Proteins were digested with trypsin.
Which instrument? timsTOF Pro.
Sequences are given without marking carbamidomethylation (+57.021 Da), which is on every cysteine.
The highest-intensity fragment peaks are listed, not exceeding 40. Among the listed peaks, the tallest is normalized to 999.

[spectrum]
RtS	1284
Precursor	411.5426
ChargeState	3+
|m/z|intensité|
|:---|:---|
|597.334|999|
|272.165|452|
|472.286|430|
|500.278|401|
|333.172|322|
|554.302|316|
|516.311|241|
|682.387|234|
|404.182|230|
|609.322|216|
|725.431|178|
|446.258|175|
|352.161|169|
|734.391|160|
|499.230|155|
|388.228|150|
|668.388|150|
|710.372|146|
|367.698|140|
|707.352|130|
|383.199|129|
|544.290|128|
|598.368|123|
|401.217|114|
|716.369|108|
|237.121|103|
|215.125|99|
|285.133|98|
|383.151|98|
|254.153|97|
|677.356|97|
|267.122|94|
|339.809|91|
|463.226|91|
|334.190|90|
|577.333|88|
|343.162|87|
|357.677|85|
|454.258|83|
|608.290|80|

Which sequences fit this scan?
DVHFHPVEPR
Confidence: 99%
Not ruled out: none close

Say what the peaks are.
- 401.217: y3
- 500.278: y4
- 597.334: y5
- 734.391: y6
- 367.698: y6(2+)
- 352.161: b3
- 499.230: b4
- 383.199: y3-H2O
- 463.226: internal-HPVE

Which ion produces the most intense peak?
The peak at m/z 597.334 comes from y5, that is, the last 5 residues (PVEPR), charge 1+.